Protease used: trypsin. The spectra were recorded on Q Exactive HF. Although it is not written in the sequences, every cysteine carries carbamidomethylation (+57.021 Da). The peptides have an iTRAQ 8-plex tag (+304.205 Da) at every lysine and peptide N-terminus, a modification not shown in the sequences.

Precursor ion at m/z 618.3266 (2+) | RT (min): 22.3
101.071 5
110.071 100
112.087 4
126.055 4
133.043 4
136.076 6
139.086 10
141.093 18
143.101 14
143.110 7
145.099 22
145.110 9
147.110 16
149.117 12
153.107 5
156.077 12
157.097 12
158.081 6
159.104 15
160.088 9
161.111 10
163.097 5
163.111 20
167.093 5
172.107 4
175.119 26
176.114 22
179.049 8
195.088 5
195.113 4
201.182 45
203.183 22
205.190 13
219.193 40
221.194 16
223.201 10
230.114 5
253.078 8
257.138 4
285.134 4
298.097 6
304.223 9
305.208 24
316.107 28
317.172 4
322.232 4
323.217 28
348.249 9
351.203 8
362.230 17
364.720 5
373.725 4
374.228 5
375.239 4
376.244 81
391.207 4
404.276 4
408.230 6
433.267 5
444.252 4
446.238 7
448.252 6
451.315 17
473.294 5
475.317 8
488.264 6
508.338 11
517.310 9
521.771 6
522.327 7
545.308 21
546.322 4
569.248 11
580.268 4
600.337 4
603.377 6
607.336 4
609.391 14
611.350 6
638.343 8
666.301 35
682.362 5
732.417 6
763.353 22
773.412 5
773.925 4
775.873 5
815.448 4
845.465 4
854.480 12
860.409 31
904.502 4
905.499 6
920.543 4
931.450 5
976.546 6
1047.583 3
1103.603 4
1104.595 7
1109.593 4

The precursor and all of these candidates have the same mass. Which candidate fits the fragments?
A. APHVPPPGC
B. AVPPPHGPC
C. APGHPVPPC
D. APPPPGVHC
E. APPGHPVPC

Answer: D
b and y ion matches: 5 for A, 4 for B, 5 for C, 10 for D and 6 for E.

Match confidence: 0.98
Peak identities: {"110.07": "imm(H)", "133.04": "imm(C(cam))", "179.05": "y1", "285.13": "y5^2", "298.10": "y2-H2O", "316.11": "y2", "348.25": "a1", "351.20": "PPGV internal", "376.24": "b1", "391.21": "PGVH internal", "446.24": "PPPPG internal", "448.25": "PPPGV internal", "473.29": "b2", "488.26": "PPGVH internal", "545.31": "PPPPGV internal", "569.25": "y5", "666.30": "y6", "763.35": "y7", "860.41": "y8", "920.54": "b7"}